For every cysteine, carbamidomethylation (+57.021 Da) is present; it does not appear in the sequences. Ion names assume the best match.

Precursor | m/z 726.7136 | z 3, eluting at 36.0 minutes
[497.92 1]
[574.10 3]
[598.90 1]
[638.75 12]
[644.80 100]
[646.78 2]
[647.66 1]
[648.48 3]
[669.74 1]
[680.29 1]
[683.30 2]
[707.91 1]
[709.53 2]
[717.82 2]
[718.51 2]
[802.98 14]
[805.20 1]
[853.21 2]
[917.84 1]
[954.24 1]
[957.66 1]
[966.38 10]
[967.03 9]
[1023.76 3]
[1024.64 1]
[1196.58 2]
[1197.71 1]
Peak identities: {"1196.58": "y10", "648.48": "y11^2+", "802.98": "y14^2+", "966.38": "y17^2+", "644.80": "y17^3+", "574.10": "b5", "638.75": "y17-18^3+", "1197.71": "y10 isotope"}
Proposed sequence: MDPETPLVVPEVNPEDLRK [0.90]
Precursor error: +6.9 ppm
Bond coverage: 4 of 18
Taxon: Trichococcus patagoniensis

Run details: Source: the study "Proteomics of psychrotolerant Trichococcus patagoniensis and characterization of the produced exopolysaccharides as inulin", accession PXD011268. The analysed material came from Trichococcus patagoniensis. The sample: strain: DSM 18806T; material: cells; treatment: growth at 0 °C; extract: French press lysate, in-gel tryptic digest; fraction: gel slice c. The sample was digested using trypsin. Instrument: LTQ Orbitrap; fragmentation: CID. Expect fragment mass errors of up to 0.5 m/z.